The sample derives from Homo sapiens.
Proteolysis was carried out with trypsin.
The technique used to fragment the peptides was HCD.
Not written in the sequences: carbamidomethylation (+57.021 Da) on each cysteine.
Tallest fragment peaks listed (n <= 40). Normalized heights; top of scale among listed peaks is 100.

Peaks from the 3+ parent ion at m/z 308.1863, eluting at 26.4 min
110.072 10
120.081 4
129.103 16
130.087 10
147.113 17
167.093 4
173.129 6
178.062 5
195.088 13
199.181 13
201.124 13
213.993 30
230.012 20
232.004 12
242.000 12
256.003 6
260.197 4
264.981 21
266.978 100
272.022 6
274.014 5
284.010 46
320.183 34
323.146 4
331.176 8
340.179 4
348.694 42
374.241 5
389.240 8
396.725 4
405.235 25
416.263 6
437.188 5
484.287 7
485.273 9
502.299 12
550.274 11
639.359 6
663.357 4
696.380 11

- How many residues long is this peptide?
  8 residues in total.

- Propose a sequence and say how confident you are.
  LLGHQNLK
Estimated confidence: very high, 99%
Lower-ranked matches: none

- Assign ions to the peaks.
  110.072 [imm. H] | 129.103 [y1-H2O] | 130.087 [y1-NH3] | 147.113 [y1] | 199.181 [a2] | 260.197 [y2] | 320.183 [y5(2+)] | 323.146 [internal-GHQ] | 340.179 [y6-NH3(2+)] | 348.694 [y6(2+)] | 374.241 [y3] | 396.725 [y7-NH3(2+)] | 405.235 [y7(2+)] | 437.188 [internal-GHQN] | 484.287 [y4-H2O] | 485.273 [y4-NH3] | 502.299 [y4] | 639.359 [y5] | 663.357 [b6] | 696.380 [y6]

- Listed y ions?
  y1, y2, y3, y4, y5, y6 and y7.

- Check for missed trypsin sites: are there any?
  No, none.